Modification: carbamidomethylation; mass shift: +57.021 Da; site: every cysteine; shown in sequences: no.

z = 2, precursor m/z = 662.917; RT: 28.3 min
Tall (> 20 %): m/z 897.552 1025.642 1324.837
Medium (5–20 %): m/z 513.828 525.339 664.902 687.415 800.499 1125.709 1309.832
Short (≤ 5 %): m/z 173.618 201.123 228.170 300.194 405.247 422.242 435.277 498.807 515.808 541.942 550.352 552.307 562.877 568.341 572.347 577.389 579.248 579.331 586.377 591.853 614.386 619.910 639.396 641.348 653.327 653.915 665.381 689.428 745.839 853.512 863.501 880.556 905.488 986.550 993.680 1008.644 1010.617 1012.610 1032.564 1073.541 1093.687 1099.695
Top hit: SLVKPITQLLGR [confident, 99%]
Chemical formula: C60H109N17O16; Protein's organism: Homo sapiens; Precursor neutral mass: 1323.819 Da; Residues the ladder does not order: S1-L2, T7-L10, G11-R12
Peak labels: 687.415 y6 | 800.499 y7 | 897.552 y8 | 1025.642 y9 | 201.123 b2 | 300.194 b3 | 525.339 b5 | 1093.687 b10 | 653.915 p-H2O++ | 1324.837 p | 228.170 int VK

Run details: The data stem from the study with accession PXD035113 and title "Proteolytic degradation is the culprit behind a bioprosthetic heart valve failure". Sample: Homo sapiens. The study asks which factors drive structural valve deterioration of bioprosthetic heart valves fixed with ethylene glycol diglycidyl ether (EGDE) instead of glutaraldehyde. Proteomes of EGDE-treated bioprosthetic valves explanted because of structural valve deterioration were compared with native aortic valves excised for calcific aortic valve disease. The peptides result from digestion with trypsin. What were the spectra measured on? maXis.